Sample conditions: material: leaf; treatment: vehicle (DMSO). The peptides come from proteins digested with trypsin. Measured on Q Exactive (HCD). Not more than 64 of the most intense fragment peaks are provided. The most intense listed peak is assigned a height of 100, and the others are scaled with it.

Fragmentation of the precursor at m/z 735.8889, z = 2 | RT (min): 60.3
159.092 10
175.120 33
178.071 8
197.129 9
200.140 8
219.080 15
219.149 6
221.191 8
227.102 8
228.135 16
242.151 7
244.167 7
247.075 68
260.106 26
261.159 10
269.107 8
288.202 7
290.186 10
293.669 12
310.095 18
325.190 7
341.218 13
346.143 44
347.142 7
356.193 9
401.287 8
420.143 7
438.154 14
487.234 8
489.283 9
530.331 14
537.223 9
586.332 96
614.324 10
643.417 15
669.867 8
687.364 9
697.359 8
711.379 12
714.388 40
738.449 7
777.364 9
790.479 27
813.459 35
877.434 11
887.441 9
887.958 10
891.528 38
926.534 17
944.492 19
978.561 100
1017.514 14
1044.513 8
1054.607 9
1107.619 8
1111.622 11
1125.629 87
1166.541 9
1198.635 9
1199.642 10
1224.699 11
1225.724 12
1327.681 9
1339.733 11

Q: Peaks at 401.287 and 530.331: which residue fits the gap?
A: The peaks are 129.044 apart, matching glutamate (E) with residue mass 129.043.

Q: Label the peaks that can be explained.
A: 175.120 (y1 +R), 288.202 (y2 +L), 401.287 (y3 +L), 530.331 (y4 +E), 643.417 (y5 +I), 790.479 (y6 +F), 891.528 (y7 +T), 978.561 (y8 +S), 1125.629 (y9 +F), 1224.699 (y10 +V), 1339.733 (y11 +D), 247.075 (b2 +MD), 346.143 (b3 +V), 1107.619 (y9-H2O), 219.080 (a2), 261.159 (internal-FI)

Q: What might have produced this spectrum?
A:
#1 MDVFSTFIELLR: 0.99